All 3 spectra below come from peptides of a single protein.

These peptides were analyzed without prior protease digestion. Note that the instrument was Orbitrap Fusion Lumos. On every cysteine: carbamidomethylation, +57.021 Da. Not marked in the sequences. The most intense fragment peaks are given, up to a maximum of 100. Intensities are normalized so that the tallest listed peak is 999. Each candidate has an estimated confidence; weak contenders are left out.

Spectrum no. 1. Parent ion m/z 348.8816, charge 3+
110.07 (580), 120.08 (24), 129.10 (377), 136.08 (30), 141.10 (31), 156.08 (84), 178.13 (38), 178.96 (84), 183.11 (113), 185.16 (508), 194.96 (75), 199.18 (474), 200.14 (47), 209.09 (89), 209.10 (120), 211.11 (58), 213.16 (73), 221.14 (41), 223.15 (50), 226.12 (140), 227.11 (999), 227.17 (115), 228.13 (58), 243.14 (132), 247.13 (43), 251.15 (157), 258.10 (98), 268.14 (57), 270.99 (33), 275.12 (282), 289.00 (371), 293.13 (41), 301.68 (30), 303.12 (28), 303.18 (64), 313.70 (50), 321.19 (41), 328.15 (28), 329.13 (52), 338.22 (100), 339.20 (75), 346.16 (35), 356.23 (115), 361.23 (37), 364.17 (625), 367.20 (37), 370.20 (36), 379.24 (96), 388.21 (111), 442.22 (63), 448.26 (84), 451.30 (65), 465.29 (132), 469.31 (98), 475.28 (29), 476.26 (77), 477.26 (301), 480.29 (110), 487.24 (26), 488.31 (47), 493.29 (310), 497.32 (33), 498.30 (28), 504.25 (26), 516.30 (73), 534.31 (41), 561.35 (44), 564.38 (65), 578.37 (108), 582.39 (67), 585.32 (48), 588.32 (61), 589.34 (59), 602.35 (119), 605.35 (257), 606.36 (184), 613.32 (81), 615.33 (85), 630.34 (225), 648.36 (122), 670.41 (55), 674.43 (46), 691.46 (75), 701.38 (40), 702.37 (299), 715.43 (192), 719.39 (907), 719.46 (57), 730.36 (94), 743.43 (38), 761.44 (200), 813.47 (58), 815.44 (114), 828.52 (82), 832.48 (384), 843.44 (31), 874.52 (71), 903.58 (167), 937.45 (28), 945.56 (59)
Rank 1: VLLNKLHHA, probability 99%
Explained peaks: 110.07 = immonium H | 185.16 = a2 | 199.18 = internal-LL-CO | 200.14 = internal-LN-CO | 209.10 = y2-H2O | 213.16 = b2 | 223.15 = internal-LH-CO | 227.11 = y2 | 227.17 = internal-LL | 228.13 = internal-LN | 243.14 = internal-NK | 247.13 = internal-HH-CO | 251.15 = internal-LH | 275.12 = internal-HH | 303.18 = y5 2+ | 346.16 = y3-H2O | 356.23 = internal-LNK | 364.17 = y3 | 379.24 = internal-KLH | 388.21 = internal-LHH | 469.31 = internal-LLNK | 477.26 = y4 | 493.29 = internal-NKLH | 516.30 = internal-KLHH | 588.32 = y5-NH3 | 605.35 = y5 | 702.37 = y6-NH3 | 719.39 = y6 | 815.44 = y7-NH3 | 832.48 = y7 | 945.56 = y8

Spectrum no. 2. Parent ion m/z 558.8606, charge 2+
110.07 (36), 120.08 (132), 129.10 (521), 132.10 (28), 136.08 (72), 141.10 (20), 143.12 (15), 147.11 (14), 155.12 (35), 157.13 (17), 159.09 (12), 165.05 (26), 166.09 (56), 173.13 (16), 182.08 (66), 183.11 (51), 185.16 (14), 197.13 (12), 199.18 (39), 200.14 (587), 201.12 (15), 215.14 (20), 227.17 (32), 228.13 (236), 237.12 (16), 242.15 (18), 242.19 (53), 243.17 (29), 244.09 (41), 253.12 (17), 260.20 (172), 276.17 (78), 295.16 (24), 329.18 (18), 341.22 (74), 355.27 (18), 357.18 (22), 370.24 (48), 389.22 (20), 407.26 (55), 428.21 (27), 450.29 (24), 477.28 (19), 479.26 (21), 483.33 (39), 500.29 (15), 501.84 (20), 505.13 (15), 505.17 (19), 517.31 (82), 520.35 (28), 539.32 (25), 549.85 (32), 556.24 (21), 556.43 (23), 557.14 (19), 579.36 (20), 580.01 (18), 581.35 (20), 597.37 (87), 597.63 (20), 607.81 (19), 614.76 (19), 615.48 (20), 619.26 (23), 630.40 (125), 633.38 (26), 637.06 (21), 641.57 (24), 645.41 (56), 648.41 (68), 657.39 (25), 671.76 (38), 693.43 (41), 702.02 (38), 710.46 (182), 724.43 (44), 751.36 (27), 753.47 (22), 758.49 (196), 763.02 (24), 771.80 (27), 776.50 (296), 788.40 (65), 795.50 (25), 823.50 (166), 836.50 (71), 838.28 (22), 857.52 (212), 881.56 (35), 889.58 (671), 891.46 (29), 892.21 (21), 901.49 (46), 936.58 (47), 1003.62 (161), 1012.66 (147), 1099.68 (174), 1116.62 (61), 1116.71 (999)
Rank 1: NILKQIFKL, probability 99%
Explained peaks: 120.08 = immonium F | 132.10 = y1 | 200.14 = a2 | 228.13 = b2 | 242.19 = y2-H2O | 243.17 = y2-NH3 | 260.20 = y2 | 341.22 = b3 | 355.27 = internal-ILK | 370.24 = internal-LKQ | 389.22 = internal-QIF | 407.26 = y3 | 483.33 = internal-ILKQ | 501.84 = y8 2+ | 517.31 = internal-KQIF | 520.35 = y4 | 549.85 = p-H2O 2+ | 579.36 = b5-H2O | 597.37 = b5 | 648.41 = y5 | 693.43 = b6-NH3 | 710.46 = b6 | 776.50 = y6 | 857.52 = b7 | 889.58 = y7 | 1116.71 = p

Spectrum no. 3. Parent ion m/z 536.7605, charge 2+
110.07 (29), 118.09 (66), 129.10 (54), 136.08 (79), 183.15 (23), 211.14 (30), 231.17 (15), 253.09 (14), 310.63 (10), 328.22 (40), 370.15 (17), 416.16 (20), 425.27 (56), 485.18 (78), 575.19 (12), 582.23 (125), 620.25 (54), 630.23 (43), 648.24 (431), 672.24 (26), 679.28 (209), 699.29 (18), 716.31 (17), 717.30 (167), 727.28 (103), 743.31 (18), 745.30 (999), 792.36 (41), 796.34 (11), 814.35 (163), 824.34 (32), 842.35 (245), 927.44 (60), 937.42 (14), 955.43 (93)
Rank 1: TMHDYPPLV, probability 99%
Explained peaks: 110.07 = immonium H | 118.09 = y1 | 136.08 = immonium Y | 183.15 = internal-PL-CO | 211.14 = internal-PL | 231.17 = y2 | 253.09 = internal-HD | 328.22 = y3 | 370.15 = b3 | 416.16 = internal-HDY | 425.27 = y4 | 485.18 = b4 | 620.25 = a5 | 630.23 = b5-H2O | 648.24 = b5 | 717.30 = a6 | 727.28 = b6-H2O | 745.30 = b6 | 814.35 = a7 | 824.34 = b7-H2O | 842.35 = b7 | 927.44 = a8 | 937.42 = b8-H2O | 955.43 = b8

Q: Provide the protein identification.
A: Inositol 1,4,5-trisphosphate-gated calcium channel ITPR1 (ITPR1, Q14643, Homo sapiens).